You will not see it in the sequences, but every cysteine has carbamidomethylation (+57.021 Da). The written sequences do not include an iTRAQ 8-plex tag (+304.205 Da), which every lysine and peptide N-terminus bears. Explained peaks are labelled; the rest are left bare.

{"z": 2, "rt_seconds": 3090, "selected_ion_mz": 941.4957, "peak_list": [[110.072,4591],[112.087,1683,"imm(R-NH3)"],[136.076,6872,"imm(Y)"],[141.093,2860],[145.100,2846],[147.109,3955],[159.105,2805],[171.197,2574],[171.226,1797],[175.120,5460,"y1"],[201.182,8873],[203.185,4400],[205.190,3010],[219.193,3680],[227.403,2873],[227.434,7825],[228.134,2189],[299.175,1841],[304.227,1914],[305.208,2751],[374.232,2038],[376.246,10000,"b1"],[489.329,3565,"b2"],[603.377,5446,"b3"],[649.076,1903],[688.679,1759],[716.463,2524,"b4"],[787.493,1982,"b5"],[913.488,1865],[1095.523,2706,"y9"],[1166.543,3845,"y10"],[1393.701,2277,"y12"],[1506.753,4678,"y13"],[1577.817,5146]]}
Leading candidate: ALNLAYSSIYGSYR, 90%
Chemical formula: C79[13C]7H132N21[15N]O25
Calculated monoisotopic mass: 1880.9939 Da
Precursor error: -9.1 ppm
Intensity explained: 41%
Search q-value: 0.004

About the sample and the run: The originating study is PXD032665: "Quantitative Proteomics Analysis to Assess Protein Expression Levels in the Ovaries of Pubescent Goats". The sample analysed here came from Capra hircus. Recorded for this sample: strain: Anhui white goat; material: ovary; itraq mix: prepubertal and pubertal ovaries. The proteins were cleaved with trypsin. MS instrument: Q Exactive HF.